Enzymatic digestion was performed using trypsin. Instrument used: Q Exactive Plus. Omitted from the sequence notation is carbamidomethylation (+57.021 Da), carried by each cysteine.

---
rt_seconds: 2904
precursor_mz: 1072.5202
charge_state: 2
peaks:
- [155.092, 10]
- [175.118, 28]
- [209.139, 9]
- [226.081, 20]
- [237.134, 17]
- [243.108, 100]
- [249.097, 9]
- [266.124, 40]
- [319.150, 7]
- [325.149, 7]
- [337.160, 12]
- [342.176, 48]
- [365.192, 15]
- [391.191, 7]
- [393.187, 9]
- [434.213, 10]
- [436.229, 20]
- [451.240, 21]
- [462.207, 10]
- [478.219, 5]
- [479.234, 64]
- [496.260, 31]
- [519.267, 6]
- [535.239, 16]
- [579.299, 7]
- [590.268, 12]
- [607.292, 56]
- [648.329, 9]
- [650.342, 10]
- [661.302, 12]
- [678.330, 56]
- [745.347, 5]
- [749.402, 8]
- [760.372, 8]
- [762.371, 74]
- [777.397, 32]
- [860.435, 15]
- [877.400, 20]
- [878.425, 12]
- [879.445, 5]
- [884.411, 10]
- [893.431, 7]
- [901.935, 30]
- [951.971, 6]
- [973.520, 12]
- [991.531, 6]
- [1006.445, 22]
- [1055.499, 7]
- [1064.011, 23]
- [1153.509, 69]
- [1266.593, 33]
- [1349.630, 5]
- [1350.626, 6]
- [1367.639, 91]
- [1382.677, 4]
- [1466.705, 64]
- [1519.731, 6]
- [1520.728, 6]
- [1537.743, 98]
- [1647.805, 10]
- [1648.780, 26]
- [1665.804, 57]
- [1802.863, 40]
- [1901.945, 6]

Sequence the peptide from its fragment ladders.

Charge 2+ and m/z 1072.5202 put the neutral mass of the precursor at 2143.026 Da.

Starting from water plus a proton (19.018), the y series reads from the C-terminus:
y1 175.118: +156.100 = R
y3 391.191: +216.073 = a gap consistent with D + T, or E + S
y4 478.219: +87.028 = S
y6 648.329: +170.110 = a gap consistent with A + V, or G + L/I
y7 762.371: +114.042 = N
y8 877.400: +115.029 = D
y9 1006.445: +129.045 = E
y10 1153.509: +147.064 = F
y11 1266.593: +113.084 = L/I
y12 1367.639: +101.046 = T
y13 1466.705: +99.066 = V
y14 1537.743: +71.038 = A
y15 1665.804: +128.061 = Q
y16 1802.863: +137.059 = H
y17 1901.945: +99.082 = V
From the final y ion to the whole peptide (MH+): 242.09 = a gap consistent with N + Q

b ladder (N-terminus first), start = proton (1.007):
b2 243.108: +242.101 = a gap consistent with N + Q
b3 342.176: +99.068 = V
b4 479.234: +137.058 = H
b5 607.292: +128.058 = Q
b6 678.330: +71.038 = A
b7 777.397: +99.067 = V
b9 991.531: +214.134 = a gap consistent with L/I + T
b? 1382.677: +391.146 = a stretch of undetermined residues

What the steps support is <242.101>VHQAVTLFEDN<170.110>S<216.073>R; they leave the rest open. L = Leu or Ile.

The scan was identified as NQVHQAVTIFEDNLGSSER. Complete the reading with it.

NQ accounts for the 242.101 gap (calc. 242.102).
LG accounts for the 170.110 gap (calc. 170.106).
SE accounts for the 216.073 gap (calc. 216.075).
Whole peptide: calculated 2143.029 Da, measured 2143.026.

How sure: high, 99%
Matched peaks: 175.118: y1, 391.191: y3, 478.219: y4, 648.329: y6, 762.371: y7, 877.400: y8, 1006.445: y9, 1153.509: y10, 1266.593: y11, 1367.639: y12, 1466.705: y13, 1537.743: y14, 1665.804: y15, 1802.863: y16, 901.935: y16^2, 1901.945: y17, 243.108: b2, 342.176: b3, 479.234: b4, 607.292: b5, 678.330: b6, 777.397: b7, 991.531: b9, 1382.677: b12, 745.347: y7-17, 1349.630: y12-18, 1519.731: y14-18, 1520.728: y14-17, 1647.805: y15-18, 226.081: b2-17, 325.149: b3-17, 462.207: b4-17, 590.268: b5-17, 661.302: b6-17, 760.372: b7-17, 860.435: b8-18, 973.520: b9-18, 451.240: a4, 579.299: a5, 749.402: a7, 1064.011: p-17^2, 209.139: internal-VH-28, 237.134: internal-VH, 266.124: internal-HQ, 337.160: internal-HQA, 365.192: internal-QVH, 436.229: internal-VHQA, 1350.626: y12-18+i